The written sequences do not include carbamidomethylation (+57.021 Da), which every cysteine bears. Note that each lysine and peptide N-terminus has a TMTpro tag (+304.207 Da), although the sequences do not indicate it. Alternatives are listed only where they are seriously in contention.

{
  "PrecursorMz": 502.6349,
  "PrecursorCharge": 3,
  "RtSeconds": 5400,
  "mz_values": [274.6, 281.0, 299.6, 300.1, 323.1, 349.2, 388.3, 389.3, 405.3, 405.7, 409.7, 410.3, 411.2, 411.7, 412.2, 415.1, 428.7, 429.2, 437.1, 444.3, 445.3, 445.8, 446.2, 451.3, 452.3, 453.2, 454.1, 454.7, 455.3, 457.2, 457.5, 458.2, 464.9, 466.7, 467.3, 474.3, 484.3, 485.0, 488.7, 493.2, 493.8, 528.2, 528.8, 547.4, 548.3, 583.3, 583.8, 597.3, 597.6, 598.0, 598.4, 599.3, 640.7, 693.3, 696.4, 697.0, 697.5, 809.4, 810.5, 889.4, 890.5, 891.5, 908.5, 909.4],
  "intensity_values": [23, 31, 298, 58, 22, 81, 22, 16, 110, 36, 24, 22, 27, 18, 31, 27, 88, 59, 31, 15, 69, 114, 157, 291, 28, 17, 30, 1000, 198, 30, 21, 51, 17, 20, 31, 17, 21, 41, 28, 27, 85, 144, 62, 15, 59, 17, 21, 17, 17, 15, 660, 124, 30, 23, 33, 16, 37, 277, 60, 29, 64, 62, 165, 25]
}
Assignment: FDELVFK
Confidence: 0.99
Modifications: only the fixed ones | Formula: C60[13C]14H114N10[15N]4O18 | Share of listed intensity explained: 65% | Backbone bonds with an ion: 4 of 6 | Residues the ladder does not order: F1-E3
Ion assignments: y2++ (299.6); y3++ (349.2); b4++ (405.3); b5-H2O++ (445.8); y1 (451.3); b5++ (454.7); b6++ or y6++ (528.2); y2 (598.4); y2 13C (599.3); b3 (696.4); y3 (697.5); b4 (809.4); b5-H2O (890.5); b5 (908.5); b5 13C (909.4)

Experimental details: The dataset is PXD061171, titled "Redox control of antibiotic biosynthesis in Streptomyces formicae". Sample from Streptomyces formicae. The sample: material: whole-cell biomass; medium: SFM agar; time: 5 days growth. Digestion enzyme: trypsin. Precursors were fragmented using CID; instrument: Orbitrap Eclipse. Fragments were measured at unit resolution, so match them within 0.5 m/z.